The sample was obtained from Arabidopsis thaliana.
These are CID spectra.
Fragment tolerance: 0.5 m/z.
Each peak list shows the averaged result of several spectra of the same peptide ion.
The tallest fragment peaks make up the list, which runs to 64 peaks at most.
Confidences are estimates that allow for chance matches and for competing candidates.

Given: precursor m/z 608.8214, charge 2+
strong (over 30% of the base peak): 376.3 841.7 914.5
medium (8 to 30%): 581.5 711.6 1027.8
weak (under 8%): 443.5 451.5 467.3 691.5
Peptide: (+42.01)-M(+15.99)DALIAQLQR
Posterior probability: 0.90
Formula: C51H89N15O17S
Backbone bonds with an ion: 3 of 9
Protein's organism: Arabidopsis thaliana
Stretches of unproven order: D2-A3, L4-L8, Q9-R10
Assignments: {"376.3": "b(3)", "711.6": "y(6)-NH3", "841.7": "y(7)", "914.5": "b(8)", "1027.8": "y(9)"}